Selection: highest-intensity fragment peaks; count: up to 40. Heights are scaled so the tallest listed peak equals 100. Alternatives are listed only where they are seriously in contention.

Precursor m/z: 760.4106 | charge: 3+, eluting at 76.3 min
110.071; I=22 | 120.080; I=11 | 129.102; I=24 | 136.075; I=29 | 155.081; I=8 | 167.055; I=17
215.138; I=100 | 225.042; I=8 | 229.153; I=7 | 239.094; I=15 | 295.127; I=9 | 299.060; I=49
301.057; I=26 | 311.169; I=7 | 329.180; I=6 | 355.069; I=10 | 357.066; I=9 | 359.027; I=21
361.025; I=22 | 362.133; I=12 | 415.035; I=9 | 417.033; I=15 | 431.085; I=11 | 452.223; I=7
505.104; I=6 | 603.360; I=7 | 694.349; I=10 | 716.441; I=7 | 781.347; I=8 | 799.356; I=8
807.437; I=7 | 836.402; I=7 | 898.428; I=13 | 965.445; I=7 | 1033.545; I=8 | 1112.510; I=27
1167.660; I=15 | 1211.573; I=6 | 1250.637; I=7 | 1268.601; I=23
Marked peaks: 110.071 immonium H, 136.075 immonium Y, 215.138 y2, 329.180 y3, 362.133 b3-H2O, 452.223 int(HSLN), 603.360 int(PAIAHL), 694.349 b13²⁺, 781.347 b7-H2O, 799.356 b7, 807.437 b15²⁺, 898.428 b8, 1250.637 b12
Top hit: ESYAGKYVPAIAHLIHSLNPV
How sure: 0.90
Alternatives: none close
Modified residues: none
Formula: C106H163N27O29
Theoretical neutral mass: 2278.2110 Da
Precursor error: -0.5 ppm
Share of listed intensity explained: 38%
Cleavages seen: 7 of 20
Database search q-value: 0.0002
Protein's organism: Homo sapiens
Measured neutral mass: 2278.210 Da
Apparently also in the isolation window: GPVGVFEWEAFARG (2+), giving 155.081 b2, 311.169 b4, 836.402 y7, 965.445 y8, 1112.510 y9, 1211.573 y10, 1268.601 y11

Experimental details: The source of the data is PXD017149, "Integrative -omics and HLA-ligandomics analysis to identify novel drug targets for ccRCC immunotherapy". Species sampled: Homo sapiens. Experimental condition: material: tumor tissue; clinical group: clear cell renal cell carcinoma; extract: HLA class II peptides (Tü39 and L243 immunoprecipitation). Which protease was used? None; the peptides were measured undigested. Recorded with HCD fragmentation (instrument: LTQ Orbitrap).